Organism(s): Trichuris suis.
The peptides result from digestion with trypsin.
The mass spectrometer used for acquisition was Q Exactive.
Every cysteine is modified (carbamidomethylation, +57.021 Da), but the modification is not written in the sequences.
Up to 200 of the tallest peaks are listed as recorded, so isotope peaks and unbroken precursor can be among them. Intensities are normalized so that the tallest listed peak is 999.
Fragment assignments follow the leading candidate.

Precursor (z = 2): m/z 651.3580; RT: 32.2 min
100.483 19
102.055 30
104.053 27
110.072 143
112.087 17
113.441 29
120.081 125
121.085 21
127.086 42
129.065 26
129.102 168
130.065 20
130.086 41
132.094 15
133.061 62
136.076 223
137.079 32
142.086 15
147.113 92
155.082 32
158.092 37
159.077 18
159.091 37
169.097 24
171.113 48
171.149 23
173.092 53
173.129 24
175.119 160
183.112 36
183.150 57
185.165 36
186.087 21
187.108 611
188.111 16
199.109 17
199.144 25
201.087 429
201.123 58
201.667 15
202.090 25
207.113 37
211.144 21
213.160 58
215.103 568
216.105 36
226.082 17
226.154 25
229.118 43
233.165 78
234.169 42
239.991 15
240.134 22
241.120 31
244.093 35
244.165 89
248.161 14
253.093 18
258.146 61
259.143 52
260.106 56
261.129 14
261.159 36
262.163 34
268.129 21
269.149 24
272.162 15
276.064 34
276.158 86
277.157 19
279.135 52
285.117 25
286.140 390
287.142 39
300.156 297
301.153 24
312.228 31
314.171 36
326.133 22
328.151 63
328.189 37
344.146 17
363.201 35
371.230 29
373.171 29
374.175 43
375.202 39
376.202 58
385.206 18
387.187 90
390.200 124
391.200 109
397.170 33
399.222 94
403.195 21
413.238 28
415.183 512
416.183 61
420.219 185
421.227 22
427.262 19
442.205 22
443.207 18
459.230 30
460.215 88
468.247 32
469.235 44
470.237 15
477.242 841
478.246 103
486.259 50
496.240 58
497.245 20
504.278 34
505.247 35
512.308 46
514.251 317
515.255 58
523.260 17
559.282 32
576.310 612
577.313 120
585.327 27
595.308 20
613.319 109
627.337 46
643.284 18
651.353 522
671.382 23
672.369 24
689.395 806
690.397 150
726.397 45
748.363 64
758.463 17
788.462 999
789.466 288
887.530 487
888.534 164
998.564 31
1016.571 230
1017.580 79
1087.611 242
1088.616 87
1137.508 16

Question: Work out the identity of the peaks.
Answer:
- 175.119: y1
- 363.201: y3
- 420.219: y4
- 477.242: y5
- 576.310: y6
- 689.395: y7
- 788.462: y8
- 887.530: y9
- 1016.571: y10
- 1087.611: y11
- 215.103: b2
- 286.140: b3
- 415.183: b4
- 514.251: b5
- 613.319: b6
- 726.397: b7
- 158.092: y1-NH3
- 259.143: y2-NH3
- 403.195: y4-NH3
- 459.230: y5-H2O
- 460.215: y5-NH3
- 559.282: y6-NH3
- 671.382: y7-H2O
- 672.369: y7-NH3
- 998.564: y10-H2O
- 585.327: y12-NH3²⁺
- 268.129: b3-H2O
- 397.170: b4-H2O
- 496.240: b5-H2O
- 595.308: b6-H2O
- 187.108: a2
- 258.146: a3
- 387.187: a4
- 486.259: a5
- 651.353: prec²⁺
- 171.113: internal-VA
- 171.149: internal-VV-CO
- 173.092: internal-AE-CO
- 185.165: internal-VL-CO
- 199.144: internal-VV
- 201.087: internal-AE
- 201.123: internal-EV-CO
- 213.160: internal-VL
- 229.118: internal-EV
- 300.156: internal-VAE
- 301.153: internal-VGGS
- 312.228: internal-VVL
- 328.189: internal-EVV
- 399.222: internal-VAEV
- 102.055: E immonium
- 112.087: R-NH3 immonium
- 188.111: a2 isotope
- 202.090: internal-AE isotope
- 216.105: b2 isotope
- 287.142: b3 isotope
- 416.183: b4 isotope
- 478.246: y5 isotope
- 497.245: b5-H2O isotope
- 515.255: b5 isotope
- 577.313: y6 isotope
- 690.397: y7 isotope
- 789.466: y8 isotope
- 888.534: y9 isotope
- 1017.580: y10 isotope
- 1088.616: y11 isotope

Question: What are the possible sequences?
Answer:
* DVAEVVLVGGSTR [99%]